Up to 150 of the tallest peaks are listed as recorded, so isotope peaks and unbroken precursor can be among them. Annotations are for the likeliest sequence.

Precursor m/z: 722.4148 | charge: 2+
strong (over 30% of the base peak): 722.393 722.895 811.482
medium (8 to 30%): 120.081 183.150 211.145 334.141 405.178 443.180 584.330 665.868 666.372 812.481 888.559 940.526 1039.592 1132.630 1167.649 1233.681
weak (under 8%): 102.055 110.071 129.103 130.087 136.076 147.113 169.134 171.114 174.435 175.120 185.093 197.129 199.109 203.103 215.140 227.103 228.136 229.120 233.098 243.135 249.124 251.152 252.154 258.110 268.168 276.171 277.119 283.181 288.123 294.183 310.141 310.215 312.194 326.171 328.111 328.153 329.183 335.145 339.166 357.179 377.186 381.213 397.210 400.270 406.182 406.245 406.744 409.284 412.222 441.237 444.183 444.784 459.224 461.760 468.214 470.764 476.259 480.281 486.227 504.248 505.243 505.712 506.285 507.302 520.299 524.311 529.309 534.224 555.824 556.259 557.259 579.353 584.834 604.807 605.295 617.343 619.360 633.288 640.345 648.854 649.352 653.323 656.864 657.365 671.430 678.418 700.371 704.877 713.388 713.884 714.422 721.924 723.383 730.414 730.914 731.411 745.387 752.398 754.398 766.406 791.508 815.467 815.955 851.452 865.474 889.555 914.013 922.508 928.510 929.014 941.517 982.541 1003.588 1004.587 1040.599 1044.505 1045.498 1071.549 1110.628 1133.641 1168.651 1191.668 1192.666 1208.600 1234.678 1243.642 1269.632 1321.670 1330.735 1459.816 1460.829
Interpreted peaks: 147.11 is y1, 294.18 is y2, 381.21 is y3, 480.28 is y4, 579.35 is y5, 678.42 is y6, 791.51 is y7, 888.56 is y8, 444.78 is y8++, 1003.59 is y9, 1132.63 is y10, 1233.68 is y11, 617.34 is y11++, 1330.74 is y12, 665.87 is y12++, 211.15 is b2, 312.19 is b3, 441.24 is b4, 556.26 is b5, 653.32 is b6, 766.41 is b7, 865.47 is b8, 129.10 is y1-H2O, 130.09 is y1-NH3, 276.17 is y2-H2O, 656.86 is y12-H2O++, 657.37 is y12-NH3++, 183.15 is a2, 310.14 is internal-PTE-H2O, 310.22 is internal-PIV, 326.17 is internal-DPI, 328.15 is internal-PTE, 409.28 is internal-PIVV, 443.18 is internal-PTED, 102.06 is imm E, 120.08 is imm F, 444.18 is internal-PTED iso1, 557.26 is b5 iso1, 666.37 is y12++ iso1, 889.56 is y8 iso1, 1004.59 is y9 iso1, 1133.64 is y10 iso1, 1234.68 is y11 iso1
Proposed peptide: LPTEDPIVVVSFK
Certainty: 99%
PTMs: none
Formula: C68H110N14O20
Theoretical neutral mass: 1442.8021 Da
Mass error: +9.0 ppm
Intensity explained: 29%
Bond coverage: 12 of 12
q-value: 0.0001
Observed mass: 1442.815 Da
Order taken from the database: none

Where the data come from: Species of origin: Desulfofundulus sp. TPOSR. Experimental condition: strain: TPOSR (DSM 110707); genome: GCF_011393055.1; material: cells; treatment: lactate (20 mM) as electron donor; time: mid-exponential phase. Protease used: trypsin. MS2 spectra: HCD, acquired on Orbitrap Exploris 480.